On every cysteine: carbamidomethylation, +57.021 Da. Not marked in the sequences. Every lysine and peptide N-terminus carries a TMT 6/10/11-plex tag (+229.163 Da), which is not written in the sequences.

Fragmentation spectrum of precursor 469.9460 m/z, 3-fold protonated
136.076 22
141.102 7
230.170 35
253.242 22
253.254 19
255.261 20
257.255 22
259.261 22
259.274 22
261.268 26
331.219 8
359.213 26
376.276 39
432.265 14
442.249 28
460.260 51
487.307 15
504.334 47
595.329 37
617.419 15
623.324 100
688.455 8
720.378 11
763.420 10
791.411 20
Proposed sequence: ETYPALQK (prob. 99%)
Chemical formula: C59[13C]8H108N12[15N]2O18 | Mass error: -1.0 ppm | Share of listed intensity explained: 75% | Bond coverage: 7 of 7 | Protein match: Uncharacterized protein (MGAL_10B086024, A0A8B6DCX7) | Position in protein: 74-81 | Organism: Mytilus galloprovincialis | Measured neutral mass: 1406.816 Da | Stretches of unproven order: none
Fragment annotation: imm Y (136.076) | tag ion (230.170) | a1 (331.219) | b1 (359.213) | y1 (376.276) | a2 (432.265) | b2-H2O (442.249) | b2 (460.260) | y2-NH3 (487.307) | y2 (504.334) | a3 (595.329) | y3 (617.419) | b3 (623.324) | y4 (688.455) | b4 (720.378) | a5 (763.420) | b5 (791.411)

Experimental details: This one is from Mytilus galloprovincialis. The sample: material: oocytes; multiplexed conditions: seawater control, DMSO 1.5 M, ethylene glycol 1.5 M, each cryoprotectant with flash freezing or monitored slow freezing; fraction: 4. Enzymatic digestion was performed using trypsin. Note that the instrument was LTQ Orbitrap Elite.